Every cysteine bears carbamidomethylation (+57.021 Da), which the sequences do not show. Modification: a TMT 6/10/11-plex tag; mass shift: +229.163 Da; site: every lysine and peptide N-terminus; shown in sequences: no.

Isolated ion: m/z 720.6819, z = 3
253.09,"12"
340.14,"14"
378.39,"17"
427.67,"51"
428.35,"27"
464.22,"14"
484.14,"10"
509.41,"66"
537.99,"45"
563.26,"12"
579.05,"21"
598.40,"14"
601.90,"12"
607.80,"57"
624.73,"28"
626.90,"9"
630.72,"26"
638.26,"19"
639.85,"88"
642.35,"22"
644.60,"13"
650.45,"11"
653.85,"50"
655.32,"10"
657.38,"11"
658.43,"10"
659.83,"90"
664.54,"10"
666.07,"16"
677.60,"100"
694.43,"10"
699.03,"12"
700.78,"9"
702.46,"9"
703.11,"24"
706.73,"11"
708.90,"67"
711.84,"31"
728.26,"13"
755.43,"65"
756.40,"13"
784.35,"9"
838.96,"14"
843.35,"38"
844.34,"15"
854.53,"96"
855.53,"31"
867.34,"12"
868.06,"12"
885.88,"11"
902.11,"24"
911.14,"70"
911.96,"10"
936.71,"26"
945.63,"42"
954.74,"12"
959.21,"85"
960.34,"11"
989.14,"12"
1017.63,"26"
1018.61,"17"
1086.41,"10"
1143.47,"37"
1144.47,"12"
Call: TPTLIVYGDQDPM[Oxidation]GSSSF
Posterior probability: 98%
Modified residues: oxidation on M13
Monoisotopic mass: 2159.0295 Da
Precursor mass error: -2.6 ppm
Share of listed intensity explained: 41%
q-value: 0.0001
Measured neutral mass: 2159.024 Da
Stretches of unproven order: T1-P2, T3-L4, D9-Q10, P12-M13, G14-S15, S17-F18
Annotation: {"y2": 253.09, "y3": 340.14, "y5": 484.14, "y7": 728.26, "y8": 843.35, "y10": 1086.41, "y11": 1143.47, "b2": 428.35, "b4": 642.35, "b5": 755.43, "b6": 854.53, "b7": 1017.63, "b10++": 659.83, "b13++": 838.96, "b15++": 911.14, "b16++": 954.74, "b10-H2O++": 650.45, "b15-H2O++": 902.11, "b16-H2O++": 945.63, "b17-H2O++": 989.14, "b5 13C": 756.40, "y8 13C": 844.34, "b6 13C": 855.53, "b7 13C": 1018.61, "y11 13C": 1144.47}

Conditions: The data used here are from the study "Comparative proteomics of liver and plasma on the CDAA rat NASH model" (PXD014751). In terms of species, the sample is from Rattus norvegicus. Conditions of this sample: strain: Han Wistar (RjHan:WI); time: 12 weeks on diet; diet: CDAA and CSAA animals mixed in one TMT plex. Proteins were proteolysed with trypsin. Which instrument and fragmentation? Orbitrap Fusion Lumos and CID. Expect fragment mass errors of up to 0.5 m/z.